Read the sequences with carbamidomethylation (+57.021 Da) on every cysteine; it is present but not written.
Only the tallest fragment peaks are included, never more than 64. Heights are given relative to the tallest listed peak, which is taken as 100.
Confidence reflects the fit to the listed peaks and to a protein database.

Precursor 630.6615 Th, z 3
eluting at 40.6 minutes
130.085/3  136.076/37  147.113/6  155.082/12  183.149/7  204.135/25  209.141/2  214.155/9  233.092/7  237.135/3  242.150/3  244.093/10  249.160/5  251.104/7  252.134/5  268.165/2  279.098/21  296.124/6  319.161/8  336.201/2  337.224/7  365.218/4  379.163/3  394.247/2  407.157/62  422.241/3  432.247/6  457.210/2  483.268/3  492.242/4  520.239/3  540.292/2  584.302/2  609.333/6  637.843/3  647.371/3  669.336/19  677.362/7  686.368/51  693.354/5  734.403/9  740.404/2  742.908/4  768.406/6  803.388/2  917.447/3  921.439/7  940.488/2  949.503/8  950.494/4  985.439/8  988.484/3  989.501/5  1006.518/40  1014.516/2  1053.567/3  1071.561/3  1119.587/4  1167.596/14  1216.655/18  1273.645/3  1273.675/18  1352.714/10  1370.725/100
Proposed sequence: YDQIPGPLGSQSSKLDGK
Certainty: 0.99
PTMs: none; Formula: C82H132N22O29; Precursor error: +5.1 ppm; Source protein: Putative trihydroxynaphthalene reductase (tih, A7DWM6); Residues: 13-30; Residues whose order the peaks leave open: Y1-D2, S10-Q11, S13-K14
Identified fragments:
mz,ion
130.085,y1-NH3
136.076,immonium Y
147.113,y1
155.082,internal PG
204.135,y2
214.155,internal QI-CO
242.150,internal QI
244.093,internal DQ
251.104,a2
252.134,internal PGP
268.165,internal IPG
279.098,b2
319.161,y3
365.218,internal IPGP
379.163,a3
407.157,b3
422.241,internal PGPLG
432.247,y4
492.242,a4
520.239,b4
647.371,y6
677.362,y14-NH3^2
734.403,y7
949.503,y9
989.501,y10-NH3
1006.518,y10
1119.587,y11
1216.655,y12
1273.675,y13
1352.714,y14-H2O
1370.725,y14
Looks chimeric with: HVVFGEVADDQSM[+15.9949]NVVK, 3+, precursor 630.64. Ions: b2 237.135, b3 336.201, b5 540.292, b6 669.336, b7 768.406

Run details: Derived from Sordaria macrospora. Sample conditions: strain: R19027 (wild type); genotype: wild type; genome: PRJNA391581; material: mycelium; time: 7 days; medium: BMM liquid medium; method: trypsin digestion, pH 8. Proteins were proteolysed with trypsin.